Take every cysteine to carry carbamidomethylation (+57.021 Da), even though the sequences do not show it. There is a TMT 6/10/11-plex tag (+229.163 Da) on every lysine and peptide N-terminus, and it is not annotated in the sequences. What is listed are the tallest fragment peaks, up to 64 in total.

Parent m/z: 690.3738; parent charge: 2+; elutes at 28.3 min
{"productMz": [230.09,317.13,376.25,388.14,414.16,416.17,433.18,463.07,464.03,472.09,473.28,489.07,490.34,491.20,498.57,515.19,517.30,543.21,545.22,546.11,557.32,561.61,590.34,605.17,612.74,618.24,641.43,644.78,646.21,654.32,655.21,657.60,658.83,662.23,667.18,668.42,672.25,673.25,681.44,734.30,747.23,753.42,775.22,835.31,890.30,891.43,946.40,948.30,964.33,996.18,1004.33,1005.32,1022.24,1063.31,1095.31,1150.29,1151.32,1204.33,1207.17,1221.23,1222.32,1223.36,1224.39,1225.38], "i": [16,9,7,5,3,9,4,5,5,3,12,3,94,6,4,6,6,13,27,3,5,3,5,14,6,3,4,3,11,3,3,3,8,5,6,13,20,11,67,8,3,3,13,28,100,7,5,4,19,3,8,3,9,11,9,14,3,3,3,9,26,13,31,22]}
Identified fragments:
mz,ion
376.25,y1 +K
490.34,y2 +N
605.17,y3 +D
734.30,y4 +E
835.31,y5 +T
964.33,y6 +E
1063.31,y7 +V
317.13,b1 +S
416.17,b2 +V
545.22,b3 +E
646.21,b4 +T
775.22,b5 +E
890.30,b6 +D
1004.33,b7 +N
946.40,y6-H2O
388.14,a2
517.30,a3
618.24,a4
681.44,prec-H2O++
491.20,y2 M+1
546.11,b3 M+1
891.43,b6 M+1
1005.32,b7 M+1
Sequence: SVETEDNK
Assignment confidence: 99%
Molecular formula: C52[13C]8H100N12[15N]2O22 | Calculated monoisotopic mass: 1378.7346 Da | Backbone bonds with an ion: 7 of 7 | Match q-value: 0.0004 | Precursor neutral mass: 1378.733 Da | Cleavage: one end was not made by the enzyme | Order not shown by the fragments: none

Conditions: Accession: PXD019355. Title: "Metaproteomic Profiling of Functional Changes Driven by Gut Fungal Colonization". Material from Mus musculus was analysed. Jejunal tissue lysed by bead-beating, trypsin digested, TMT 6-plex labelled, C18 nanoLC 120 min gradient, Orbitrap Fusion Lumos with MS2 and MS3 (SPS) acquisition. Conditions of this sample: material: jejunal tissue. Proteins were cut into peptides with trypsin. Which instrument and fragmentation? Orbitrap Fusion Lumos and CID. Fragment m/z values are accurate only to about 0.5.